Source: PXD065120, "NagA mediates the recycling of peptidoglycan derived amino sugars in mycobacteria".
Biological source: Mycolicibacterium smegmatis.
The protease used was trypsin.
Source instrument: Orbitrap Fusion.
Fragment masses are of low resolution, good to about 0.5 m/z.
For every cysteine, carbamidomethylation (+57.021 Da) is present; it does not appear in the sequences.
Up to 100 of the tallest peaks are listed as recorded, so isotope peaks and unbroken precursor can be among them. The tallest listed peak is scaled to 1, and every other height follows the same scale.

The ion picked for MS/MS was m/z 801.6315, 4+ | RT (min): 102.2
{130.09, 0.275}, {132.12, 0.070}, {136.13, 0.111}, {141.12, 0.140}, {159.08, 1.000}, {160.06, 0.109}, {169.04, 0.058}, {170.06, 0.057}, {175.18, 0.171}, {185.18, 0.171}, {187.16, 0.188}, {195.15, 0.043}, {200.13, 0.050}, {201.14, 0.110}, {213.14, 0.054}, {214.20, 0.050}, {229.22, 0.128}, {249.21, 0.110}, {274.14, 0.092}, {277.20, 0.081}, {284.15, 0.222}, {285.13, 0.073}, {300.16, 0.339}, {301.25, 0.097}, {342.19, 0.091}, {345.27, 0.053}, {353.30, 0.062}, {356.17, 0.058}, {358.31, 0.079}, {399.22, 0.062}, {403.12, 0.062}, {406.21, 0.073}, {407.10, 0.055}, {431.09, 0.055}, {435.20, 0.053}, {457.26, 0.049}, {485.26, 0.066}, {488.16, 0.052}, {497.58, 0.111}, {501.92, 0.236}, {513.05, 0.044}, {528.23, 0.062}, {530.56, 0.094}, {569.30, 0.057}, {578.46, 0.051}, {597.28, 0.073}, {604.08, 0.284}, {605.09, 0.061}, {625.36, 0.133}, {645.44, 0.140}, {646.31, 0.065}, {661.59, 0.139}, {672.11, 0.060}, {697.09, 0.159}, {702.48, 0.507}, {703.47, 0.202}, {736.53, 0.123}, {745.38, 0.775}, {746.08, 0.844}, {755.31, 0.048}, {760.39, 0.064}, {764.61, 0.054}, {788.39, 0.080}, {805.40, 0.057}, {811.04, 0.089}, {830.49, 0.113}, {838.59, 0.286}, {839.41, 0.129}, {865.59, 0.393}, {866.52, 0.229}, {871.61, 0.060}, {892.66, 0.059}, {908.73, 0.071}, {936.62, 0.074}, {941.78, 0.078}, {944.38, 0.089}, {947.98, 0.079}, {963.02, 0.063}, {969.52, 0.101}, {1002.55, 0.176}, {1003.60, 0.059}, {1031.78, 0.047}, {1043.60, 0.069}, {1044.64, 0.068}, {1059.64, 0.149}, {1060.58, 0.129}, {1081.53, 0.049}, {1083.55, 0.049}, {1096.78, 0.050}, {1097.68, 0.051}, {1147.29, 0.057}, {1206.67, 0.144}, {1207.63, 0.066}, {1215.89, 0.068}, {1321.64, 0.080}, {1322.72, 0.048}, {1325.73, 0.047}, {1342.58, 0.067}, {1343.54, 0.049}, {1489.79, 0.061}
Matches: {"ADIVEVM(ox)HTSQDWWPADFGHYGPLFIR": 0.99}
PTMs: oxidation on M7
Theoretical neutral mass: 3202.4971 Da
Mass error: -0.1 ppm
Share of listed intensity explained: 46%
Backbone bonds with an ion: 19 of 26
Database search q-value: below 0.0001
Protein: Catalase-peroxidase 1 (katG1, A0R609)
Residues: 84-110
Neutral mass: 3202.497 Da
Order not fixed by the main ion series: A1-D2, V6-M7, S10-D12, P23-I26
Labelled peaks: 175.18 y1 +R | 645.44 y5 | 702.48 y6 +G | 865.59 y7 +Y | 1002.55 y8 +H | 501.92 y8 2+ | 1059.64 y9 +G | 530.56 y9 2+ | 1206.67 y10 +F | 604.08 y10 2+ | 1321.64 y11 +D | 661.59 y11 2+ | 697.09 y12 2+ +A | 1489.79 y13 +P | 745.38 y13 2+ | 497.58 y13 3+ | 838.59 y14 2+ +W | 1096.78 y18 2+ | 1147.29 y19 2+ +T | 811.04 y20 3+ +H | 187.16 b2 +AD | 300.16 b3 +I | 399.22 b4 +V | 528.23 b5 +E | 1342.58 b12 | 736.53 y13-H2O 2+ | 169.04 b2-H2O | 1081.53 b10-H2O | 136.13 immonium Y | 646.31 y5 isotope | 703.47 y6 isotope | 866.52 y7 isotope | 1003.60 y8 isotope | 1207.63 y10 isotope | 1322.72 y11 isotope | 1343.54 b12 isotope